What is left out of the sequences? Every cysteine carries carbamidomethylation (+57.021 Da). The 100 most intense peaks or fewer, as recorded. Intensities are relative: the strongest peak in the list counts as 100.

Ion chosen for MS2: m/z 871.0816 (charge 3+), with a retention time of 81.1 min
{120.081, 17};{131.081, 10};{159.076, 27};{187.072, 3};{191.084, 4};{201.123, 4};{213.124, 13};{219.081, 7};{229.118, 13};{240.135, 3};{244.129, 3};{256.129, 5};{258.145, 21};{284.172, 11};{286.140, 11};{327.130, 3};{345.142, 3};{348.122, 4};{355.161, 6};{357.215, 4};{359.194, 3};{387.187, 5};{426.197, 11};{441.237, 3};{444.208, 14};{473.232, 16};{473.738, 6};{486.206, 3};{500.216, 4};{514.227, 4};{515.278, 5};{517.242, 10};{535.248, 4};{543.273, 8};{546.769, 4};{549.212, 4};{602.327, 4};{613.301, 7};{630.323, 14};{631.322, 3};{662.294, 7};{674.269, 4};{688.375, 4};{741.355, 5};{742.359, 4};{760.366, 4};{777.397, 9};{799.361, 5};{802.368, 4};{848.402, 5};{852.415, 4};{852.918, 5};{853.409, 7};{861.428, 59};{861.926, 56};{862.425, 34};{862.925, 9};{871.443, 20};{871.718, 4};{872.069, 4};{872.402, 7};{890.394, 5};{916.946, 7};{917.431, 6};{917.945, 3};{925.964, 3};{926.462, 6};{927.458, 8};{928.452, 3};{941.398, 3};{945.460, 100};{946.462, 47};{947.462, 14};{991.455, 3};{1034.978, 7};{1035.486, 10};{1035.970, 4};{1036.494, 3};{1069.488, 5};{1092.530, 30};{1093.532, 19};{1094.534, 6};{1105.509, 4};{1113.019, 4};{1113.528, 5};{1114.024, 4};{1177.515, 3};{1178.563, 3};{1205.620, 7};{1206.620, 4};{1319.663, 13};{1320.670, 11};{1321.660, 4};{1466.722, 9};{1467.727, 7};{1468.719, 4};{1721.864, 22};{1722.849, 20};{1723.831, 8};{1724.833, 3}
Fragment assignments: 284.172 is y2 +HK; 688.375 is y5 +YQI; 848.402 is y6 +C; 945.460 is y7 +P; 473.232 is y7^2; 1092.530 is y8 +F; 546.769 is y8^2; 1205.620 is y9 +L; 1319.663 is y10 +N; 1466.722 is y11 +F; 1721.864 is y14 +PGT; 861.428 is y14^2; 925.964 is y15^2 +E; 991.455 is y16^2 +M; 1034.978 is y17^2 +S; 1113.019 is y19^2 +GV; 159.076 is b2 +SA; 258.145 is b3 +V; 387.187 is b4 +E; 444.208 is b5 +G; 543.273 is b6 +V; 890.394 is b9 +SME; 852.415 is y14-18^2; 852.918 is y14-17^2; 916.946 is y15-18^2; 917.431 is y15-17^2; 240.135 is b3-18; 426.197 is b5-18; 131.081 is a2; 359.194 is a4; 187.072 is internal EG; 191.084 is internal SM-28; 201.123 is internal VE-28; 219.081 is internal SM; 229.118 is internal VE; 244.129 is internal GVS; 256.129 is internal PGT; 286.140 is internal VEG; 348.122 is internal SME; 517.242 is internal PGTFN; 549.212 is internal PCYQ; 630.323 is internal PGTFNL; 662.294 is internal PCYQI; 799.361 is internal PCYQIH; 120.081 is F immonium; 473.738 is y7^2 M+1; 631.322 is internal PGTFNL M+1; 861.926 is y14^2 M+1; 862.425 is y14^2 M+2; 862.925 is y14^2 M+3; 926.462 is y15^2 M+1; 946.462 is y7 M+1; 947.462 is y7 M+2; 1035.486 is y17^2 M+1; 1093.532 is y8 M+1; 1094.534 is y8 M+2; 1113.528 is y19^2 M+1; 1114.024 is y19^2 M+2; 1206.620 is y9 M+1; 1320.670 is y10 M+1; 1467.727 is y11 M+1; 1468.719 is y11 M+2
Shortlist:
1. SAVEGVSMEPGTFNLFPCYQIHK (confidence 99%)
Modified residues: only the fixed ones
Error: -0.7 ppm
Matched intensity: 79%
Backbone bonds with an ion: 16 of 22
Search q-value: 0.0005
Peptide ends: one end was not made by the enzyme
Order not fixed by the main ion series: S1-A2, P10-T12, Y19-I21, H22-K23

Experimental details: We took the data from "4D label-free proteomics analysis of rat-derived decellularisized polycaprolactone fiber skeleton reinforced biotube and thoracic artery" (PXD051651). The sample under study is from Rattus norvegicus. The sample: material: decellularized polycaprolactone fiber reinforced biotube. Digestion of the proteins employed trypsin. Tandem mass spectra were obtained on Orbitrap Fusion by means of HCD fragmentation.